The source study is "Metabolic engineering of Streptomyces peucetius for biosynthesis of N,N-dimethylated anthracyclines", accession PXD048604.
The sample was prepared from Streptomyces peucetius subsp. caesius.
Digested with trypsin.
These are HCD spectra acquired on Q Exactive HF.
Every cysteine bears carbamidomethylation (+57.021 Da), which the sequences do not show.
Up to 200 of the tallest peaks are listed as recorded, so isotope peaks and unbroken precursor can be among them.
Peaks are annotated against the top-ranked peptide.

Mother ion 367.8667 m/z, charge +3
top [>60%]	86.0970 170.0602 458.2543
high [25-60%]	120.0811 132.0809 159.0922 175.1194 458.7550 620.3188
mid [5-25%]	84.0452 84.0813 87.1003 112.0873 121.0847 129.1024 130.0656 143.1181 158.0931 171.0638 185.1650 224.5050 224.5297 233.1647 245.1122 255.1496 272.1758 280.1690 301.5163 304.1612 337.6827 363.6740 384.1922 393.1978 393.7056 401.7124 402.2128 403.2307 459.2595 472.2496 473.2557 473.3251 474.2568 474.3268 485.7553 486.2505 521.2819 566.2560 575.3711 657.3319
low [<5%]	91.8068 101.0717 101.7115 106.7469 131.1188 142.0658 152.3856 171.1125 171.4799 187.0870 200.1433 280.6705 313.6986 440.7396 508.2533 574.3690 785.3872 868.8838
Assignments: {"175.1194": "y1", "304.1612": "y2", "403.2307": "y3", "280.1690": "y4²⁺", "337.6827": "y5²⁺", "401.7124": "y6²⁺", "458.2543": "y7²⁺", "158.0931": "y1-NH3", "657.3319": "y5-NH3", "785.3872": "y6-NH3", "393.1978": "y6-NH3²⁺", "272.1758": "a2", "84.0452": "immonium E-H2O", "86.0970": "immonium L/I", "101.0717": "immonium Q", "112.0873": "immonium R-NH3", "159.0922": "immonium W", "87.1003": "immonium L/I+i", "280.6705": "y4²⁺+i", "402.2128": "y6²⁺+i", "458.7550": "y7²⁺+i", "459.2595": "y7²⁺+2i"}
Assignment: WLQDRVER
ID confidence: very strong, 99%
Error: +5.1 ppm; Backbone bonds with an ion: 7 of 7; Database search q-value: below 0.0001; Organism: Streptomyces peucetius